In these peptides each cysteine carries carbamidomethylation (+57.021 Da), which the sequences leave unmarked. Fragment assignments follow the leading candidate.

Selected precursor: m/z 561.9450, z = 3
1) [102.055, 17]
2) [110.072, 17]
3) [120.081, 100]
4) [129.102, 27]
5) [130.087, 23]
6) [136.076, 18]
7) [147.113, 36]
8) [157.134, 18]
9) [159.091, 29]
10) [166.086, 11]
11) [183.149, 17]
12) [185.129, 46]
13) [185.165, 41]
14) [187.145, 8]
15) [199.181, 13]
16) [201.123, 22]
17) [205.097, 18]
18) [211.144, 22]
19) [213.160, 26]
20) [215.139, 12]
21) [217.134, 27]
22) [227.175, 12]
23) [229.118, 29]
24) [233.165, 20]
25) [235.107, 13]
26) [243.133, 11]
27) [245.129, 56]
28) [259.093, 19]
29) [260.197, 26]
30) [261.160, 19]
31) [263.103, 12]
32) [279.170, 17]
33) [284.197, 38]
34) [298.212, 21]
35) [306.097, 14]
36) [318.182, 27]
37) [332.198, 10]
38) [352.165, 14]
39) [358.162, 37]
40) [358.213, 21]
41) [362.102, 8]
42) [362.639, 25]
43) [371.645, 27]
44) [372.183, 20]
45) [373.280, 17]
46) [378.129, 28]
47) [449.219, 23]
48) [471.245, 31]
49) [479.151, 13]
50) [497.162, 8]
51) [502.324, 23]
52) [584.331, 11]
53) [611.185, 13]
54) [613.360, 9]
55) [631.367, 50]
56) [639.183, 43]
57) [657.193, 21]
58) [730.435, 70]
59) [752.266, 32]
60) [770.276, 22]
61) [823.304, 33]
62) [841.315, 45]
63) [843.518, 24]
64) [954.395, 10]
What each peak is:
730.435 y6
631.367 y5
841.315 b7
639.183 b5-H2O
284.197 AIV internal
358.162 VEE internal
147.113 y1
823.304 b7-H2O
752.266 b6-H2O
471.245 IVEE internal
129.102 y1-H2O
260.197 y2
843.518 y7
502.324 y4
130.087 y1-NH3
770.276 b6
298.212 LAI internal
657.193 b5
110.072 immonium H
102.055 a1
373.280 y3
479.151 b4-H2O
954.395 b8
613.360 y5-H2O
497.162 b4
187.145 y3++
Rank 1: EDDHCLAIVEELIK
Match confidence: high
Other possibilities: none found
Molecular formula: C72H118N18O26S
Mass error: -3.2 ppm
Cleavages seen: 10 of 13
Species: Saccharomyces cerevisiae

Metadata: Sample source (organism): Saccharomyces cerevisiae. Proteins were cut into peptides with trypsin. Data were collected with HCD fragmentation on Q Exactive HF.